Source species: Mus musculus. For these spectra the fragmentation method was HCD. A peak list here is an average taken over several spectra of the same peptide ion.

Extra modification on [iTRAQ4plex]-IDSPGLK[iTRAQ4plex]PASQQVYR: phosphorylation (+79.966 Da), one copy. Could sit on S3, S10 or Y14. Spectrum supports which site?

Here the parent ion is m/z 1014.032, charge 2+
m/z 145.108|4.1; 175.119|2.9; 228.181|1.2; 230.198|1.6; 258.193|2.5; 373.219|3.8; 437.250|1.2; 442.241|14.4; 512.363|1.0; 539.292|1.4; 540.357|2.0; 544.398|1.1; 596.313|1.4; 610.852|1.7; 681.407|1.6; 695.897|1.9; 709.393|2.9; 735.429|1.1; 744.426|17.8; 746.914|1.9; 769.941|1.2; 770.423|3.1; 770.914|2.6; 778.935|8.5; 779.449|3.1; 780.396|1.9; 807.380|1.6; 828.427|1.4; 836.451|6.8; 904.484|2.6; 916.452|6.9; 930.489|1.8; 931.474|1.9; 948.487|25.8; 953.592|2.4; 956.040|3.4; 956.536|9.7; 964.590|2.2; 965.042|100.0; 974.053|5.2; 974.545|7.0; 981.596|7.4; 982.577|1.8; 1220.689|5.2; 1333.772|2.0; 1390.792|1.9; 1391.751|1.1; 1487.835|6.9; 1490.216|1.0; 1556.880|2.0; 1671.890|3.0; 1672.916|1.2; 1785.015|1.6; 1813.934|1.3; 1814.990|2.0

For y12 2+ at 744.426, y8 at 948.487 and y12 at 1487.835, S3 gives a match and placement on S10 gives none. For y12 2+ at 744.426, y8 at 948.487 and y12 at 1487.835, S3 gives a match and placement on Y14 gives none. Site = S3; peptide = [iTRAQ4plex]-IDS[Phospho]PGLK[iTRAQ4plex]PASQQVYR.

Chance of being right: 99%
Peak annotations: y1 175.119 | y3 437.250 | y6 780.396 | y8 948.487 | y9 1220.689 | y9 2+ 610.852 | y10 1333.772 | y11 1390.792 | y11 2+ 695.897 | y12 1487.835 | y12 2+ 744.426 | b1 258.193 | b2 373.219 | b6 807.380 | y8-H2O 930.489 | y8-NH3 931.474 | y12-H2O 2+ 735.429 | y13-H3PO4 1556.880 | y13-H3PO4 2+ 778.935 | b3-H3PO4 442.241 | b4-H3PO4 539.292 | b5-H3PO4 596.313 | b6-H3PO4 709.393 | b7-H3PO4 981.596 | b12-H3PO4 2+ 746.914 | b13-H2O 1671.890 | b13-H2O 2+ 836.451 | a1 230.198 | parent-H3PO4 2+ 965.042 | PGLK[iTRAQ4plex] internal 540.357 | intact tag 145.108 | y13-H3PO4 2+ iso1 779.449 | b13-H2O iso1 1672.916